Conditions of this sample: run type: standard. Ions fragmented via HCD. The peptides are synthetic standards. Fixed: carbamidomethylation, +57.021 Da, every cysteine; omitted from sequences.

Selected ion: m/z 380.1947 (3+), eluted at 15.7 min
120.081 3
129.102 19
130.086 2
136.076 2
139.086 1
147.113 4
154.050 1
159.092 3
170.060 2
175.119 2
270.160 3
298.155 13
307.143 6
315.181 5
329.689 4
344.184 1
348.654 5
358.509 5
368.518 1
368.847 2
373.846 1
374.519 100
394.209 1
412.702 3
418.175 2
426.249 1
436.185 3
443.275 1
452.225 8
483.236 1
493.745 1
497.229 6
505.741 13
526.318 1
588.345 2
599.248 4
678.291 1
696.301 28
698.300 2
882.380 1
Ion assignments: 129.10 is y1-H2O, 130.09 is y1-NH3, 136.08 is Y immonium, 147.11 is y1, 159.09 is W immonium, 298.16 is b2-NH3, 307.14 is y2, 315.18 is b2, 348.65 is y5++, 374.52 is precursor-NH3+++, 412.70 is y6++, 418.18 is y3-H2O, 426.25 is b3-NH3, 436.19 is y3, 443.28 is b3, 497.23 is y7-NH3++, 505.74 is y7++, 599.25 is y4, 678.29 is y5-H2O, 696.30 is y5
Peptide matches: {"KWKPYECK": 0.99}
Monoisotopic mass: 1137.5641 Da | Share of listed intensity explained: 83% | Residues whose order the peaks leave open: none